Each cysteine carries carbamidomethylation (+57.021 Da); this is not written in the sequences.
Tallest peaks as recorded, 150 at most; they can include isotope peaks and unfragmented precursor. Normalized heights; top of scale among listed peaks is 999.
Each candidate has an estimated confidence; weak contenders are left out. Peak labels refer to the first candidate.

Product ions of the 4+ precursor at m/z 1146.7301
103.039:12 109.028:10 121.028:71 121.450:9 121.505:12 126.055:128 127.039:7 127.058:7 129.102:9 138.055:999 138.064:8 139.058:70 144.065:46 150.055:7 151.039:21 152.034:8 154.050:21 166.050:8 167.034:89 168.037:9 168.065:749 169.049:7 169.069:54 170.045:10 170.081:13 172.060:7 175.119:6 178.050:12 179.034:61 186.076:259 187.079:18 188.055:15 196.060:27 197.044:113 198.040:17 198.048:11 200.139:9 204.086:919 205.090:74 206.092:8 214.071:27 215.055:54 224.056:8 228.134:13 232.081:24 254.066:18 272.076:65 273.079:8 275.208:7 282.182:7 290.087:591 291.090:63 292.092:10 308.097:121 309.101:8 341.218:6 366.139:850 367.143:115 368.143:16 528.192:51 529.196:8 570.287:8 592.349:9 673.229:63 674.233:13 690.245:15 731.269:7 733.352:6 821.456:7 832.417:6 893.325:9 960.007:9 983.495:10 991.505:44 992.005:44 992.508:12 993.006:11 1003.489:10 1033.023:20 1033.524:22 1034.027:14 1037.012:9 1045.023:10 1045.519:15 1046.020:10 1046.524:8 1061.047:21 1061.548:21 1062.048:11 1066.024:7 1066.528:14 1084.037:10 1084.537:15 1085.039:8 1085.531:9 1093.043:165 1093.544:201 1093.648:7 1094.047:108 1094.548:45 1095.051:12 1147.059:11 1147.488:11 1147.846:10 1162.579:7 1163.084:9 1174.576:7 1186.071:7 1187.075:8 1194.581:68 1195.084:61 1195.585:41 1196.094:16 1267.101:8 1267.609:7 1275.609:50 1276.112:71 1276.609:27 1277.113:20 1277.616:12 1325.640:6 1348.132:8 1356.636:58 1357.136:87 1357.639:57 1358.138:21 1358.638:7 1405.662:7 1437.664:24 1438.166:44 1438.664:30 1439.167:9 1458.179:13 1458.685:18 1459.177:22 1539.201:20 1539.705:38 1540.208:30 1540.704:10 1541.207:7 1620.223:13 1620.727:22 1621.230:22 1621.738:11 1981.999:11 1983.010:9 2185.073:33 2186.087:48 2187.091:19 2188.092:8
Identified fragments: none made
Candidate sequences: unknown
Observed mass: 4582.891 Da

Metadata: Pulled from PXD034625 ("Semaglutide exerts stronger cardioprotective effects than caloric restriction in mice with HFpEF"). The sample analysed here came from Mus musculus. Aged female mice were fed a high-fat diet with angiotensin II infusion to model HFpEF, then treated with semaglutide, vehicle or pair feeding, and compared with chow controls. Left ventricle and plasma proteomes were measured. The sample: material: blood plasma. Enzyme used for proteolysis: trypsin. These are HCD spectra.